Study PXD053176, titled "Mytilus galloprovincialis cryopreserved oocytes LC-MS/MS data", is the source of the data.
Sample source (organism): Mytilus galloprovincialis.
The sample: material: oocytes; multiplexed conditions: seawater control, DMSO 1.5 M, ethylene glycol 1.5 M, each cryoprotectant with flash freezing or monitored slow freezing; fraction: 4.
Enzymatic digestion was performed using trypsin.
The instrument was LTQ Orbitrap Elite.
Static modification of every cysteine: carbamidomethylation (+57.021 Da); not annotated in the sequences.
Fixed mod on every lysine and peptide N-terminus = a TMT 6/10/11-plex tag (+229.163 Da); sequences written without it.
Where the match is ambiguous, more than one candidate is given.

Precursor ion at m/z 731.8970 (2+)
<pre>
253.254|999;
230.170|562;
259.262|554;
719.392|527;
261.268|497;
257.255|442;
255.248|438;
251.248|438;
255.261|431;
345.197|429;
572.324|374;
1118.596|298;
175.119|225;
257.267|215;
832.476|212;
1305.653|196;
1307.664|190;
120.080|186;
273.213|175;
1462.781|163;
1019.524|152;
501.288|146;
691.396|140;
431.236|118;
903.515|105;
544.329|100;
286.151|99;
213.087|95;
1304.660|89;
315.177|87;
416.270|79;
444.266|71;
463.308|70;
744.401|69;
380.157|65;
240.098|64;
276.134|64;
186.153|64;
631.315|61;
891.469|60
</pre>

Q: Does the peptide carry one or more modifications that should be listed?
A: Nope.

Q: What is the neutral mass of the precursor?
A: Evaluating 2 × (m/z − 1.00728) gives 1461.779 Da.

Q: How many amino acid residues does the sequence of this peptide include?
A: The peptide is 11 residues long.

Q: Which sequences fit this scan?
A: DVGAFLAEQQR
Estimated confidence: 99%
Runners-up: none found

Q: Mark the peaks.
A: 120.080 immonium F, 175.119 y1, 230.170 cleaved tag, 276.134 int(GAF), 286.151 y2-NH3, 345.197 b1, 416.270 a2, 431.236 y3, 444.266 b2, 501.288 b3, 544.329 a4, 572.324 b4, 631.315 y5, 691.396 a5, 719.392 b5, 744.401 y6, 832.476 b6, 891.469 y7, 903.515 b7, 1019.524 y9, 1118.596 y10, 1462.781 prec

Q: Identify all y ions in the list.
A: y1, y3, y5, y6, y7, y9 and y10.

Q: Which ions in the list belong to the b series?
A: b1, b2, b3, b4, b5, b6 and b7.

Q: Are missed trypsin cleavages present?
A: None were missed.